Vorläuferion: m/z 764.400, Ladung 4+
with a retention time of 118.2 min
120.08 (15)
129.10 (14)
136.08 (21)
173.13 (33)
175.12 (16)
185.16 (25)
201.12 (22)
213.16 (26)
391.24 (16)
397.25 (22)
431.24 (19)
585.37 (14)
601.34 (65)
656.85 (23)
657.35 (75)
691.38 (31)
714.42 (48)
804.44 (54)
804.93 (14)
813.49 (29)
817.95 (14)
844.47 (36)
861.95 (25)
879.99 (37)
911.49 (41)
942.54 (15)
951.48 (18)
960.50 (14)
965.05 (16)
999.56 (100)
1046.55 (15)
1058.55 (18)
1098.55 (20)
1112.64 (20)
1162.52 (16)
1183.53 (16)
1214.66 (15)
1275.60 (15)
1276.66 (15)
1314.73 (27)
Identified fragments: {"129.10": "y1-H2O", "136.08": "immonium Y", "585.37": "y5", "844.47": "y15++", "879.99": "y16++", "965.05": "y18++", "1183.53": "b15"}
Proposed sequence: GN[+0.9840]GAAGGNGIGLGEGLAGQLLSYQANKPILDK (very low, 35%); else GNGAAGGN[+0.9840]GIGLGEGLAGQLLSYQANKPILDK (very low, 20%); else something unlisted (low, 45%)
Precursor neutral mass: 3053.571 Da

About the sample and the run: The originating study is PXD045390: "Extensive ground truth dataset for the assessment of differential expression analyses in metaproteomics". Protease used: trypsin. The instrument was Orbitrap Exploris 480, and the fragmentation method was HCD.